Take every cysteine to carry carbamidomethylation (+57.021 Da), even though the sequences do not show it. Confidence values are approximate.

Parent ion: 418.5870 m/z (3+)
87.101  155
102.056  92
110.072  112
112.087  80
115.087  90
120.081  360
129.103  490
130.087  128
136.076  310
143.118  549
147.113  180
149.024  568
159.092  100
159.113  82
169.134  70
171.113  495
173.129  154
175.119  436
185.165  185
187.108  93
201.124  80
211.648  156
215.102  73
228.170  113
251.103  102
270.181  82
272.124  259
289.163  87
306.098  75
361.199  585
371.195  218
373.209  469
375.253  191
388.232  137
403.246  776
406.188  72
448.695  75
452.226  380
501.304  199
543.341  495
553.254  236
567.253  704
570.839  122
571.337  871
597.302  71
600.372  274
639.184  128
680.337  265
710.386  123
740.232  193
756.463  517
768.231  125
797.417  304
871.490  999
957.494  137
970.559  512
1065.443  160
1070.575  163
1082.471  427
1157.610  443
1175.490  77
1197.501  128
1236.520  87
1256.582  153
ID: IGLVDGVVKPEK 0.99
Mods: none
Formula: C57H100N14O17
Matched intensity: 34%
Bonds covered: 9 of 11
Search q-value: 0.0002
Neutral mass: 1252.739 Da
Interpreted peaks: 102.056 is immonium E, 129.103 is y1-H2O, 130.087 is y1-NH3, 143.118 is a2, 147.113 is y1, 171.113 is b2, 187.108 is y3^2+, 270.181 is internal GLV, 272.124 is internal VDG, 371.195 is internal VDGV, 373.209 is y3, 501.304 is y4, 570.839 is y11^2+, 600.372 is y5, 756.463 is y7, 871.490 is y8, 970.559 is y9

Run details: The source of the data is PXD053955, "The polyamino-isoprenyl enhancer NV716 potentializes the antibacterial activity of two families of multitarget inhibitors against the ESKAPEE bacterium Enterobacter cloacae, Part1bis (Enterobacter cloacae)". In terms of species, the sample is from Enterobacter cloacae. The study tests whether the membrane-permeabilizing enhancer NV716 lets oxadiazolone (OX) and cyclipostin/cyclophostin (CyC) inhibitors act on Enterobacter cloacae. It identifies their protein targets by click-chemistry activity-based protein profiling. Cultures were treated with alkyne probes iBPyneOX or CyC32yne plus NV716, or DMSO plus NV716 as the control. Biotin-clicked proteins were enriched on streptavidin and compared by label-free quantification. Experimental condition: strain: ATCC 23355; material: cell lysate; extract: streptavidin enrichment of click-labelled proteins. The digest was prepared with trypsin. The mass spectrometer used for acquisition was Q Exactive Plus. Fragment m/z values are singly charged equivalents where a charge could be assigned, and as recorded otherwise.